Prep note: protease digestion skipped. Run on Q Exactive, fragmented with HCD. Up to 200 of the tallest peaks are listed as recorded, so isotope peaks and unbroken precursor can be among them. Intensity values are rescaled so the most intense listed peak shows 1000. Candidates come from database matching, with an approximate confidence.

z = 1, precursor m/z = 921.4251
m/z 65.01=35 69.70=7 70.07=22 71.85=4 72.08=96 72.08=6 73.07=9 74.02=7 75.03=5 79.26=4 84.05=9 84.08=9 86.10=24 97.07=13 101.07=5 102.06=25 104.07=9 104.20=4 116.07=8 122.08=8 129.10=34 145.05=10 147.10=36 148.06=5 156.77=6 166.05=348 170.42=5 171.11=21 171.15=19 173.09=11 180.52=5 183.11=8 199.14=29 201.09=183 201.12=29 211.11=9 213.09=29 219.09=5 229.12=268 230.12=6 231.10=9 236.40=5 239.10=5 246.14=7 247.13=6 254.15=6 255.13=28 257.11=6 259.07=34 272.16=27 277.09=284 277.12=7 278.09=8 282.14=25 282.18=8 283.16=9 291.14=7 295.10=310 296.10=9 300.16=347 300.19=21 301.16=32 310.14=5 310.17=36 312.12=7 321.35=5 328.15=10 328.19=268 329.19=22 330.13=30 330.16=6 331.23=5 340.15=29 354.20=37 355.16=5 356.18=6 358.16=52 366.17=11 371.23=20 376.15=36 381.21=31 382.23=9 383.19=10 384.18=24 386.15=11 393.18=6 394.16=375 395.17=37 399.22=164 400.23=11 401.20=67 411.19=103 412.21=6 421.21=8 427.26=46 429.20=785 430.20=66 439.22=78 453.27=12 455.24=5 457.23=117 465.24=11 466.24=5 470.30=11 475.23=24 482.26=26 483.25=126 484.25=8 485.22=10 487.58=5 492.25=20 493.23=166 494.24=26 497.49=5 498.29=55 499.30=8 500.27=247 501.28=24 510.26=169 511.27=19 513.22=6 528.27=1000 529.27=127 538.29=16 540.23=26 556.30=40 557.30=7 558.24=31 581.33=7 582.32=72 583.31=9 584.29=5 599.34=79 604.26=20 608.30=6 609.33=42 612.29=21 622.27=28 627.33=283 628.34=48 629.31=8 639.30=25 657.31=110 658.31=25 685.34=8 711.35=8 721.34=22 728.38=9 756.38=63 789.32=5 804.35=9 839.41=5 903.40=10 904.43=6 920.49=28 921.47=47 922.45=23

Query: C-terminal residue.
The residue is methionine (M).

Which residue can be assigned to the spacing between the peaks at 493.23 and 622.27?
Gap: 129.04 | Match: glutamate (E) | Residue mass: 129.04

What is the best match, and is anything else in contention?
AEVEVVEM[Oxidation]
Reliability: 99%
Not ruled out: none close

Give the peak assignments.
72.08 (V immonium), 84.05 (E-H2O immonium), 102.06 (E immonium), 166.05 (y1), 171.15 (int VV-CO), 173.09 (a2), 199.14 (int VV), 201.09 (b2), 201.12 (int EV-CO), 211.11 (int EV-H2O), 229.12 (int EV), 230.12 (int EV 13C), 231.10 (y2-CH4SO), 272.16 (a3), 277.09 (y2-H2O), 278.09 (y2-H2O 13C), 295.10 (y2), 296.10 (y2 13C), 300.16 (b3), 301.16 (b3 13C), 310.17 (int VEV-H2O), 328.19 (int VEV), 329.19 (int VEV 13C), 330.16 (y3-CH4SO), 340.15 (int EVE-H2O), 358.16 (int EVE), 376.15 (y3-H2O), 394.16 (y3), 395.17 (y3 13C), 401.20 (a4), 411.19 (b4-H2O), 429.20 (b4), 430.20 (b4 13C), 457.23 (int EVEV), 475.23 (y4-H2O), 493.23 (y4), 494.24 (y4 13C), 500.27 (a5), 501.28 (a5 13C), 510.26 (b5-H2O), 528.27 (b5), 529.27 (b5 13C), 599.34 (a6), 604.26 (y5-H2O), 609.33 (b6-H2O), 622.27 (y5), 627.33 (b6), 628.34 (b6 13C), 721.34 (y6), 728.38 (a7), 756.38 (b7)

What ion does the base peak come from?
m/z 528.27 = b5; the first 5 residues (AEVEV), charge 1+.

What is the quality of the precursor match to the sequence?
Compared with the calculated m/z (921.4234), the error amounts to +1.9 ppm.

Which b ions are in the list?
b2, b3, b4, b5, b6 and b7.